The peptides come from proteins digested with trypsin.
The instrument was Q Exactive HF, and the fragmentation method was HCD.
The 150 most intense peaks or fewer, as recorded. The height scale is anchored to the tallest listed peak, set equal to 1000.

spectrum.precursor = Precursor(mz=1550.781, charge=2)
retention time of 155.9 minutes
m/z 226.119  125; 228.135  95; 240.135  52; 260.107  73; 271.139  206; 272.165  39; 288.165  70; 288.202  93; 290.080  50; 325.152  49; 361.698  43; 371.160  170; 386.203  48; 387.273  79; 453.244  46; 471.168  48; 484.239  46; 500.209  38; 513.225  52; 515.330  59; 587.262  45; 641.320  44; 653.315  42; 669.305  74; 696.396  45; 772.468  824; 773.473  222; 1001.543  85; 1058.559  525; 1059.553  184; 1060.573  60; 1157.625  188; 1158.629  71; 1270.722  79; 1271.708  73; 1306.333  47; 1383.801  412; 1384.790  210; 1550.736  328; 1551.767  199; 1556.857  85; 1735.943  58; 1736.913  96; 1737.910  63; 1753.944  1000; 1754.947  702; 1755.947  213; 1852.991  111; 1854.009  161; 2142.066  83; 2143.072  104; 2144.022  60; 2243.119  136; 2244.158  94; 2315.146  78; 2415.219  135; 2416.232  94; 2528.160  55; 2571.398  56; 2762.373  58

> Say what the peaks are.
288.202 y2, 387.273 y3, 515.330 y4, 772.468 y7, 1001.543 y10, 1058.559 y11, 1157.625 y12, 1270.722 y13, 1383.801 y14, 1753.944 y18, 1852.991 y19, 2142.066 y21, 2243.119 y22, 2415.219 y24, 271.139 b3, 587.262 b6, 1735.943 y18-H2O, 1736.913 y18-NH3, 669.305 b7-NH3, 228.135 internal VQ, 260.107 internal QM, 290.080 internal C[Carbamidomethyl]E, 386.203 internal GSLQ, 484.239 internal PTGDI, 773.473 y7 M+1, 1158.629 y12 M+1, 1737.910 y18-NH3 M+1, 1754.947 y18 M+1, 1755.947 y18 M+2, 1854.009 y19 M+1, 2143.072 y21 M+1, 2416.232 y24 M+1

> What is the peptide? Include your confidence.
GNVQMGVTATC[Carbamidomethyl]EVPTGDILVGGGDGSLQVLR 0.99

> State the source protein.
Cilia- and flagella-associated protein 52 (CHLRE_12g489750v5, A0A2K3D260), residues 236 to 266.